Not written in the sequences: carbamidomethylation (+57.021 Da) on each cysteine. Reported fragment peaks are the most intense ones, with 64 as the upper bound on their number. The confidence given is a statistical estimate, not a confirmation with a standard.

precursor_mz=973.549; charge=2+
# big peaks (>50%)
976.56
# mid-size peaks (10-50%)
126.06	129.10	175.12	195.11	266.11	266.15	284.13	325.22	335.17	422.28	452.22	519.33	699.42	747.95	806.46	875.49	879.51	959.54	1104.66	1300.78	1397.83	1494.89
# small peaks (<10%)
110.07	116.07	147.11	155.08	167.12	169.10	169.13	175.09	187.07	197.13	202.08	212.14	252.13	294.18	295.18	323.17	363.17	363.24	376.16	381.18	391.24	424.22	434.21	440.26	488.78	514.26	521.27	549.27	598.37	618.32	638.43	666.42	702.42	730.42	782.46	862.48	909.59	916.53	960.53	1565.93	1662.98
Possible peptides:
* EGPPAPPPVKPPPSPVNIR (prob. 99%)
PTMs: none
Explained intensity: 76%
Source protein: WAS/WASL-interacting protein family member 2 (WIPF2, Q8TF74)
Position in protein: 222-240
Taxon: Homo sapiens
Measured neutral mass: 1945.083 Da
Order not shown by the fragments: E1-G2, P8-V9, P13-S14, P15-I18
What each peak is:
m/z 155.08: int GP
m/z 167.12: int PP-CO
m/z 169.10: int PA
m/z 169.13: int PV-CO
m/z 175.12: y1
m/z 187.07: b2
m/z 195.11: int PP
m/z 197.13: int PV
m/z 252.13: int GPP
m/z 266.11: b3-H2O
m/z 266.15: int PPA
m/z 284.13: b3
m/z 294.18: int PPV
m/z 323.17: int GPPA
m/z 325.22: int PVK
m/z 363.17: b4-H2O
m/z 381.18: b4
m/z 391.24: int PPPV
m/z 422.28: int PPVK
m/z 424.22: a5
m/z 434.21: b5-H2O
m/z 452.22: b5
m/z 488.78: y9++
m/z 519.33: int PPPVK
m/z 521.27: a6
m/z 549.27: b6
m/z 598.37: y5
m/z 699.42: y13++
m/z 747.95: y14++
m/z 782.46: y7
m/z 862.48: y8-NH3
m/z 879.51: y8
m/z 959.54: y9-NH3
m/z 976.56: y9
m/z 1104.66: y10
m/z 1300.78: y12
m/z 1397.83: y13
m/z 1494.89: y14
m/z 1565.93: y15
m/z 1662.98: y16

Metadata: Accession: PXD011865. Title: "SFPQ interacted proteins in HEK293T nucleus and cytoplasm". Taxon: Homo sapiens. Experimental condition: strain: HEK293T; material: cytoplasmic fraction; extract: anti-SFPQ immunoprecipitation. The peptides come from proteins digested with trypsin. The peptide ions were fragmented by HCD; the mass spectrometer was LTQ Orbitrap Elite.